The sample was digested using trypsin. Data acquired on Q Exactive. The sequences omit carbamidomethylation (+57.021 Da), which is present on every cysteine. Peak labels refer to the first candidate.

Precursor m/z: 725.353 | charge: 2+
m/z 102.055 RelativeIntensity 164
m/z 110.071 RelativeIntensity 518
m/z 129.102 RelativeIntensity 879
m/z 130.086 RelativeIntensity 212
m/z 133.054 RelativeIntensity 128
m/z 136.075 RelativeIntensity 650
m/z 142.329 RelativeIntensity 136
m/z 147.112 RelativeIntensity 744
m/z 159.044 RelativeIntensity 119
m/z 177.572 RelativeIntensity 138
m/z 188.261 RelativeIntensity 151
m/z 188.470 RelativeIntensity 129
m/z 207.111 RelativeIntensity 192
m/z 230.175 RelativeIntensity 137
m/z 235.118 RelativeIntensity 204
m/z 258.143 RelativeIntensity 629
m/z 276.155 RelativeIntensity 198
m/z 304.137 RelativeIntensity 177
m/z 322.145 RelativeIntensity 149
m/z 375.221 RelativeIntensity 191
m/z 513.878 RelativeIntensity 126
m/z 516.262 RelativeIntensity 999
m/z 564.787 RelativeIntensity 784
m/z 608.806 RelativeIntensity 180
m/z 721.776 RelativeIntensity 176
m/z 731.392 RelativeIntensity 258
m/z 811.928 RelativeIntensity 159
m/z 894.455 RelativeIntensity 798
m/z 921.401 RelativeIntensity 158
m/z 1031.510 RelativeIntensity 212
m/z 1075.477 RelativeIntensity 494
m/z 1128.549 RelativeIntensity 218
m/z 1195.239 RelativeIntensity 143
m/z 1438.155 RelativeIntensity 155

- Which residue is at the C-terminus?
  Residue: lysine (K).

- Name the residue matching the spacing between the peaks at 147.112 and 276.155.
  Gap 129.043: glutamate (E), residue mass 129.043.

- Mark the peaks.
  - y1, 147.112
- y2, 276.155
- y3, 375.221
- y7, 731.392
- y8, 894.455
- y9, 1031.510
- y9++, 516.262
- y10, 1128.549
- y10++, 564.787
- b3, 322.145
- b10, 1075.477
- y1-H2O, 129.102
- y1-NH3, 130.086
- y2-H2O, 258.143
- a2, 207.111
- internal-PH, 235.118
- imm E, 102.055
- imm H, 110.071
- imm Y, 136.075

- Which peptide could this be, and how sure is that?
  1) YASPHYEGGLVEK	0.99

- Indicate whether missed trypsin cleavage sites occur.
  No missed sites.

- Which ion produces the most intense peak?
  That's y9++ at m/z 516.262, in other words the last 9 residues (HYEGGLVEK), charge 2+.

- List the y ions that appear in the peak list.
  y1, y2, y3, y7, y8, y9 and y10.